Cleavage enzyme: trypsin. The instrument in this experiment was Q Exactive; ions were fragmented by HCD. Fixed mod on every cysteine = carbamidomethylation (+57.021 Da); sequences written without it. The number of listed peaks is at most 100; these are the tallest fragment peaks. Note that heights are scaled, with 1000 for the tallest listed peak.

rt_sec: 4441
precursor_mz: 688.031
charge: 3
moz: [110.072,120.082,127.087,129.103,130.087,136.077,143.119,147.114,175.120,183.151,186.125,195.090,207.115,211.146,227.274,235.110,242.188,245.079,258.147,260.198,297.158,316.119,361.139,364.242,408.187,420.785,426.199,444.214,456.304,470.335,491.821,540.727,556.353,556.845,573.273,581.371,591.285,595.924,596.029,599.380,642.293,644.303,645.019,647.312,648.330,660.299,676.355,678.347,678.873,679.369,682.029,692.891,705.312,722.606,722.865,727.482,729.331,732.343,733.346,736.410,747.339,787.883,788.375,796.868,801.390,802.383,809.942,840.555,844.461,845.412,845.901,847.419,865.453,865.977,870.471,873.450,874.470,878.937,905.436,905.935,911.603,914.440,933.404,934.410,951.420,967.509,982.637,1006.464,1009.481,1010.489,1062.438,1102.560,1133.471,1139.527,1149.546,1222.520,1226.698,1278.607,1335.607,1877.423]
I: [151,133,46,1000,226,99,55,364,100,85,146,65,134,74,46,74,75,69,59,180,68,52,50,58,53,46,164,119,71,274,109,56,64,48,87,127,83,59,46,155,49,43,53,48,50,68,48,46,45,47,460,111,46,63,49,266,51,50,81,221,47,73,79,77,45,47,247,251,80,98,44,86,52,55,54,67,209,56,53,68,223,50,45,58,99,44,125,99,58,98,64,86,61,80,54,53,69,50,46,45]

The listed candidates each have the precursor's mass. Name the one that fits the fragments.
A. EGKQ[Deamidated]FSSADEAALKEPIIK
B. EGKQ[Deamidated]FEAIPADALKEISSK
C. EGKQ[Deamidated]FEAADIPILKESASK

EGKQ[Deamidated]FSSADEAALKEPIIK, labeled A. Counting the matched b and y ions gives 26 for A, 6 for B and 6 for C.

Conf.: very high, 99%
Fragment assignments: {"147.114": "y1", "260.198": "y2", "470.335": "y4", "599.380": "y5", "727.482": "y6", "364.242": "y6++", "840.555": "y7", "420.785": "y7++", "911.603": "y8", "456.304": "y8++", "982.637": "y9", "491.821": "y9++", "556.353": "y10++", "1226.698": "y11", "692.891": "y13++", "736.410": "y14++", "809.942": "y15++", "874.470": "y16++", "645.019": "y18+++", "444.214": "b4", "591.285": "b5", "951.420": "b9", "540.727": "b10++", "1222.520": "b12", "1335.607": "b13", "732.343": "b14++", "796.868": "b15++", "845.412": "b16++", "129.103": "y1-H2O", "130.087": "y1-NH3", "242.188": "y2-H2O", "581.371": "y5-H2O", "865.453": "y16-H2O++", "297.158": "b3-H2O", "426.199": "b4-H2O", "573.273": "b5-H2O", "660.299": "b6-H2O", "747.339": "b7-H2O", "933.404": "b9-H2O", "1062.438": "b10-H2O", "1133.471": "b11-H2O", "787.883": "b15-H2O++", "788.375": "b15-NH3++", "682.029": "parent-H2O+++", "183.151": "internal PI-CO", "186.125": "internal GK", "207.115": "internal FS-CO", "211.146": "internal PI", "235.110": "internal FS", "245.079": "internal DE", "258.147": "internal KQ[Deamidated]", "361.139": "internal SSAD", "120.082": "F immonium"}